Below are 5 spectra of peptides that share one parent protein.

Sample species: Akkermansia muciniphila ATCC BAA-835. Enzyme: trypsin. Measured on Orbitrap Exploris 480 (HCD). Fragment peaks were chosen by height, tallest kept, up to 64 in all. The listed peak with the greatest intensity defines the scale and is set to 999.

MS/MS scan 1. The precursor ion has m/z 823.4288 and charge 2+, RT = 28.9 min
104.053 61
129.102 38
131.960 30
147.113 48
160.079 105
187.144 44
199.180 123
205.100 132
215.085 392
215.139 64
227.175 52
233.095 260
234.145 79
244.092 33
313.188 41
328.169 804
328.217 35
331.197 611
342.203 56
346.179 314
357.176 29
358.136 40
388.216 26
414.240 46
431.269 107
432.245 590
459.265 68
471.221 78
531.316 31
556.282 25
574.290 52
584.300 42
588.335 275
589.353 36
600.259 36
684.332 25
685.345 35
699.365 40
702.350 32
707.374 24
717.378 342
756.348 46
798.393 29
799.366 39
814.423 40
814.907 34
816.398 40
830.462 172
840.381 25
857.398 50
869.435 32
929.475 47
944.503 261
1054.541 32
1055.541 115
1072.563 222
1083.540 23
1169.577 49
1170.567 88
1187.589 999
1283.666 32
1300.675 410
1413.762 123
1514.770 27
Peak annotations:
* 104.053 = immonium M
* 129.102 = y1-H2O
* 147.113 = y1
* 187.144 = internal TL-CO
* 199.180 = internal LI-CO
* 205.100 = a2
* 215.085 = b2-H2O
* 215.139 = internal TL
* 227.175 = internal LI
* 233.095 = b2
* 234.145 = y2
* 244.092 = internal DQ
* 313.188 = y3-H2O
* 328.169 = b3-H2O
* 331.197 = y3
* 342.203 = internal LID
* 346.179 = b3
* 357.176 = internal IDQ
* 358.136 = internal DQN
* 431.269 = a4
* 432.245 = y4
* 459.265 = b4
* 471.221 = internal IDQN
* 531.316 = y5
* 556.282 = b5-H2O
* 574.290 = b5
* 588.335 = y6
* 684.332 = b6-H2O
* 699.365 = y7-H2O
* 702.350 = b6
* 717.378 = y7
* 799.366 = b7-NH3
* 814.423 = prec-H2O²⁺
* 814.907 = prec-NH3²⁺
* 816.398 = b7
* 830.462 = y8
* 929.475 = b8
* 944.503 = y9
* 1055.541 = y10-NH3
* 1072.563 = y10
* 1169.577 = y11-H2O
* 1170.567 = y11-NH3
* 1187.589 = y11
* 1300.675 = y12
* 1413.762 = y13
Rank 1: MTLIDQNIEGVTPSK, probability 99%

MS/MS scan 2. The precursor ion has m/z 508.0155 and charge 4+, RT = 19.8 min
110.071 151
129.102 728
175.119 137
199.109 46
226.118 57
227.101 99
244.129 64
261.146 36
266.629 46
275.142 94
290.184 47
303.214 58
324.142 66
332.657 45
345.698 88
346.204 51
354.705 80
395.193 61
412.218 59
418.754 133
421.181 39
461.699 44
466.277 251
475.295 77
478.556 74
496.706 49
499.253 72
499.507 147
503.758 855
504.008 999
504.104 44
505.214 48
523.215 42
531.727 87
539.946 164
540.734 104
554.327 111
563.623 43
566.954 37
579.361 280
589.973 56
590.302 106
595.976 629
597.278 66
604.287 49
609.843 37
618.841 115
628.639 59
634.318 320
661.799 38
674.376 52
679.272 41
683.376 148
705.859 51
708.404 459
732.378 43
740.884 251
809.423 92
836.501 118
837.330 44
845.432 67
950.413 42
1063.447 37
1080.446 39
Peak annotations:
* 110.071 = immonium H
* 175.119 = y1
* 226.118 = b2-H2O
* 227.101 = b2-NH3
* 244.129 = b2
* 266.629 = b5-NH3²⁺
* 275.142 = b5²⁺
* 290.184 = y4²⁺
* 303.214 = y2
* 324.142 = b6-NH3²⁺
* 332.657 = b6²⁺
* 345.698 = y5-H2O²⁺
* 354.705 = y5²⁺
* 395.193 = b4-NH3
* 412.218 = b4
* 418.754 = y6²⁺
* 421.181 = internal DPAH
* 461.699 = b8²⁺
* 466.277 = y3
* 475.295 = y7²⁺
* 496.706 = b9-NH3²⁺
* 503.758 = prec-NH3⁴⁺
* 504.008 = prec-NH3⁴⁺ isotope
* 505.214 = b9²⁺
* 531.727 = b10-H2O²⁺
* 539.946 = y13³⁺
* 540.734 = b10²⁺
* 554.327 = y9²⁺
* 563.623 = y14³⁺
* 579.361 = y4
* 595.976 = y15³⁺
* 597.278 = b11²⁺
* 609.843 = y10-H2O²⁺
* 634.318 = y16³⁺
* 679.272 = internal PAHDEE
* 683.376 = y11²⁺
* 708.404 = y5
* 732.378 = y12-NH3²⁺
* 740.884 = y12²⁺
* 809.423 = y13²⁺
* 836.501 = y6
Rank 1: KDPAHDEESALKEIYKR, probability 99%

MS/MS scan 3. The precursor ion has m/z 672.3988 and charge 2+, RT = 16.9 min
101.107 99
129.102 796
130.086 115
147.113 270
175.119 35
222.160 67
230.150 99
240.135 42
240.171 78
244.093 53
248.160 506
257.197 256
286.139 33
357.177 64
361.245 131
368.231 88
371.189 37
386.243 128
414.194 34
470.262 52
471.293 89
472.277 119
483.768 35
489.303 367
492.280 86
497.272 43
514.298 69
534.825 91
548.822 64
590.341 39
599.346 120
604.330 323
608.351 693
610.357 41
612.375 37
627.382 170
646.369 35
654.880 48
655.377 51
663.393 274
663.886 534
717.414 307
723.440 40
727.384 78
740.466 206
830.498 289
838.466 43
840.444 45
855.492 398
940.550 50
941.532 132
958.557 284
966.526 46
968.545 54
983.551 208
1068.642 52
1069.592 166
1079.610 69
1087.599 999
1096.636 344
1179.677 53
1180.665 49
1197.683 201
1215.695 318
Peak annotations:
* 101.107 = a1
* 129.102 = y1-H2O
* 130.086 = y1-NH3
* 147.113 = y1
* 230.150 = y2-H2O
* 240.171 = b2-NH3
* 244.093 = internal DQ
* 248.160 = y2
* 257.197 = b2
* 357.177 = internal IDQ
* 361.245 = y3
* 368.231 = b3-H2O
* 386.243 = b3
* 470.262 = internal QLID
* 471.293 = y4-H2O
* 472.277 = y4-NH3
* 483.768 = b8-NH3²⁺
* 489.303 = y4
* 492.280 = b8²⁺
* 497.272 = b4-NH3
* 514.298 = b4
* 548.822 = b9²⁺
* 590.341 = b10-H2O²⁺
* 599.346 = b10²⁺
* 604.330 = y5
* 608.351 = y10²⁺
* 610.357 = b5-NH3
* 627.382 = b5
* 663.393 = prec-H2O²⁺
* 663.886 = prec-NH3²⁺
* 717.414 = y6
* 723.440 = b6-NH3
* 740.466 = b6
* 830.498 = y7
* 838.466 = b7-NH3
* 855.492 = b7
* 940.550 = y8-H2O
* 941.532 = y8-NH3
* 958.557 = y8
* 966.526 = b8-NH3
* 983.551 = b8
* 1068.642 = a9
* 1069.592 = y9-H2O
* 1079.610 = b9-NH3
* 1087.599 = y9
* 1096.636 = b9
* 1179.677 = b10-H2O
* 1180.665 = b10-NH3
* 1197.683 = b10
* 1215.695 = y10
Rank 1: KKEQLIDQLTK, probability 99%

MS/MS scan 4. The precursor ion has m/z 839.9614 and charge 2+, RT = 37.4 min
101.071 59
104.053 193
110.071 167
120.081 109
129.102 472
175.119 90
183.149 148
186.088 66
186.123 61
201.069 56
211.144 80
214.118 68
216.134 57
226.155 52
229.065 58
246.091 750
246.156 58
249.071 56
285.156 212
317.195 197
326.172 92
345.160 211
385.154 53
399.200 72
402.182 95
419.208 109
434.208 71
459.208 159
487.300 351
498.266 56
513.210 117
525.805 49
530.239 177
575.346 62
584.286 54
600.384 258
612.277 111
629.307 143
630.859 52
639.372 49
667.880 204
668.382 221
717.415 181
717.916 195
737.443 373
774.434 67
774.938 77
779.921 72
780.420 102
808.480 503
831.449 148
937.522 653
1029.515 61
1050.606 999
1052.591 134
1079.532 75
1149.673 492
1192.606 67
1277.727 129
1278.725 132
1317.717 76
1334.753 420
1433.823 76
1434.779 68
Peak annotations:
* 101.071 = immonium Q
* 104.053 = immonium M
* 110.071 = immonium H
* 175.119 = y1
* 186.088 = internal GQ
* 186.123 = internal NV-CO
* 214.118 = internal NV
* 229.065 = b2-NH3
* 246.091 = b2
* 246.156 = y2
* 285.156 = internal VGQ
* 317.195 = y3
* 345.160 = b3
* 385.154 = b4-NH3
* 399.200 = internal NVGQ
* 402.182 = b4
* 487.300 = y5
* 513.210 = b5-NH3
* 525.805 = y10²⁺
* 530.239 = b5
* 575.346 = y11²⁺
* 600.384 = y6
* 612.277 = b6-NH3
* 629.307 = b6
* 630.859 = y12-NH3²⁺
* 639.372 = y12²⁺
* 667.880 = y13²⁺
* 668.382 = y13²⁺ isotope
* 717.415 = y14²⁺
* 717.916 = y14²⁺ isotope
* 737.443 = y7
* 774.434 = y15²⁺
* 774.938 = y15²⁺ isotope
* 808.480 = y8
* 831.449 = prec-NH3²⁺
* 937.522 = y9
* 1050.606 = y10
* 1079.532 = b10
* 1149.673 = y11
* 1192.606 = b11
* 1277.727 = y12
* 1278.725 = y12 isotope
* 1317.717 = y13-NH3
* 1334.753 = y13
* 1433.823 = y14
Rank 1: MNVGQVLEAHLGIAAR, probability 99%

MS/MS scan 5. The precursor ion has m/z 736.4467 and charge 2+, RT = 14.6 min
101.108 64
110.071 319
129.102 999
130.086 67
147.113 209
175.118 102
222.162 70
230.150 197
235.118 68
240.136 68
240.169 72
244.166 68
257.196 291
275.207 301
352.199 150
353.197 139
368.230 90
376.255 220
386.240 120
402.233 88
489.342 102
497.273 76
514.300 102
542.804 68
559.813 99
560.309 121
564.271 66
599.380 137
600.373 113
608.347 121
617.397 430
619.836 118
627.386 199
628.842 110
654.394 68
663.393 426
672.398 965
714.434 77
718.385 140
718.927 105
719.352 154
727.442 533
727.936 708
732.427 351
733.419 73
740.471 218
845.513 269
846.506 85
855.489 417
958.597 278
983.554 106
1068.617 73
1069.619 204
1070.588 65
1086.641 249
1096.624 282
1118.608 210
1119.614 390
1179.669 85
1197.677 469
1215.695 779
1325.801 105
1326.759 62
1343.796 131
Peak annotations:
* 101.108 = a1
* 129.102 = y1-H2O
* 130.086 = y1-NH3
* 147.113 = y1
* 230.150 = internal TK
* 240.169 = b2-NH3
* 257.196 = b2
* 275.207 = y2
* 368.230 = b3-H2O
* 376.255 = y3
* 386.240 = b3
* 489.342 = y4
* 497.273 = b4-NH3
* 514.300 = b4
* 599.380 = y5-H2O
* 600.373 = y5-NH3
* 608.347 = y10²⁺
* 617.397 = y5
* 627.386 = b5
* 654.394 = b11-H2O²⁺
* 663.393 = b11²⁺
* 672.398 = y11²⁺
* 727.442 = prec-H2O²⁺
* 727.936 = prec-NH3²⁺
* 732.427 = y6
* 740.471 = b6
* 845.513 = y7
* 855.489 = b7
* 958.597 = y8
* 983.554 = b8
* 1069.619 = y9-NH3
* 1086.641 = y9
* 1096.624 = b9
* 1179.669 = b10-H2O
* 1197.677 = b10
* 1215.695 = y10
* 1325.801 = b11
* 1326.759 = y11-NH3
* 1343.796 = y11
Rank 1: KKEQLIDQLTKK, probability 99%

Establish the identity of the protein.
DNA-directed RNA polymerase subunit beta (rpoB, B2UQY2).

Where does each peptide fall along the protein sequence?
KDPAHDEESALKEIYKR (285-301), MTLIDQNIEGVTPSK (411-425), KKEQLIDQLTK (914-924), KKEQLIDQLTKK (914-925), MNVGQVLEAHLGIAAR (1077-1092).

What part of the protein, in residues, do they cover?
Sequence coverage: 60/1312 residues, 5%.